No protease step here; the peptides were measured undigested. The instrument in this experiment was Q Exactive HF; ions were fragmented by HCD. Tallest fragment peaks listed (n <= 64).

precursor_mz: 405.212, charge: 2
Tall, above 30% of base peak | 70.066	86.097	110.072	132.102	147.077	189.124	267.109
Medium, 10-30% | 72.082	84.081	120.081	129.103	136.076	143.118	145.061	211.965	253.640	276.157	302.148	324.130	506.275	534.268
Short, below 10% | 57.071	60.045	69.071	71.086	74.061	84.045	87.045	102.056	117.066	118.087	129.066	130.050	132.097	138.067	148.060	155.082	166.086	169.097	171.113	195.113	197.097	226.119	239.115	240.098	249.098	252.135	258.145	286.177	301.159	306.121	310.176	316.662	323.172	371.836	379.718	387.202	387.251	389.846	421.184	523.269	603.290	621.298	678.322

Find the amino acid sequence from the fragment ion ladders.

Neutral precursor mass: 808.409 Da, from m/z 405.212 at charge 2+.

Take water plus a proton (19.018) as the start and read the y series from the C-terminus:
y1 132.102: +113.084 = L/I
y2 189.124: +57.022 = G
y3 276.157: +87.033 = S
Difference between MH+ and the last y ion: 533.26 = an unread stretch

Beginning at a proton (1.007), read the b ions from the N-terminus:
b2 267.109: +266.102 = possibly E + H
b3 324.130: +57.021 = G
b4 421.184: +97.054 = P
b5 534.268: +113.084 = L/I
b6 621.298: +87.030 = S
b7 678.322: +57.024 = G
Between the last b ion and the whole peptide (MH+ - H2O): 113.08 = L/I

From these steps alone: <gap 266.102>GPLSGL. L stands for leucine or isoleucine, which have the same mass.

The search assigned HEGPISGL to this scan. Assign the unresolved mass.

266.102 = HE (calculated 266.102)
Whole peptide: calculated 808.408 Da, measured 808.409.

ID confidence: very strong
Peaks accounted for:
m/z 132.10: y1
m/z 189.12: y2
m/z 276.16: y3
m/z 267.11: b2
m/z 324.13: b3
m/z 421.18: b4
m/z 534.27: b5
m/z 621.30: b6
m/z 678.32: b7
m/z 171.11: y2-H2O
m/z 258.15: y3-H2O
m/z 249.10: b2-H2O
m/z 306.12: b3-H2O
m/z 603.29: b6-H2O
m/z 302.15: b6-H2O^2
m/z 239.12: a2
m/z 506.28: a5
m/z 117.07: internal SG-CO
m/z 145.06: internal SG
m/z 155.08: internal GP
m/z 60.05: imm S
m/z 70.07: imm P
m/z 84.05: imm E-H2O
m/z 86.10: imm L/I
m/z 102.06: imm E
m/z 110.07: imm H